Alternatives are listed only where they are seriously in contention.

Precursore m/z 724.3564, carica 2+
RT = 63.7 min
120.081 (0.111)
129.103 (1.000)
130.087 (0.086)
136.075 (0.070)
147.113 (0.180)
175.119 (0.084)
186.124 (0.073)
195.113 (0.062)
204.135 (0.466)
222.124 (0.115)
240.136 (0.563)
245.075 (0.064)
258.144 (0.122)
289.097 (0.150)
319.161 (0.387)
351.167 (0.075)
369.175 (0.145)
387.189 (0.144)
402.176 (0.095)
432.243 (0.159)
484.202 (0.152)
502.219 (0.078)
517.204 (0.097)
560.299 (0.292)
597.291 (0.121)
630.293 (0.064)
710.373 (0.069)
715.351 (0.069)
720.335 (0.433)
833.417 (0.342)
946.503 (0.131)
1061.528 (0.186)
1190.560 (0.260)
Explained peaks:
  129.103 y1-H2O
  240.136 b2-H2O
  204.135 y2
  720.335 y7
  319.161 y3
  833.417 y8
  560.299 y6
  1190.560 y11
  1061.528 y10
  147.113 y1
  432.243 y4
  484.202 b4-H2O
  289.097 int C(+57.02)GA
  369.175 b3-H2O
  387.189 b3
  946.503 y9
  258.144 b2
  597.291 b5-H2O
  130.087 y1-NH3
  502.219 b4
  186.124 y2-H2O
  715.351 p-H2O++
  710.373 b6-H2O
  245.075 int ED
Suggested sequence: EKEDLLC(+57.02)GAIDGK (prob. 0.99)
Calculated monoisotopic mass: 1446.7024 Da | Precursor mass error: -2.9 ppm | Cleavages seen: 10 of 12 | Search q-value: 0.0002 | Protein match: Cation-independent mannose-6-phosphate receptor (Igf2r, G3V824) | Protein positions: 462-474 | Organism: Rattus norvegicus | Stretches of unproven order: E1-K2, G8-A9

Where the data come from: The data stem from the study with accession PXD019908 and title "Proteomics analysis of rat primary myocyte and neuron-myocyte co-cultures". The material is from Rattus norvegicus. Conditions of this sample: material: neonatal cardiomyocyte and sympathetic neuron co-culture cells; treatment: co-culture with sympathetic stellate neurons. The protease used was trypsin. Run on Q Exactive.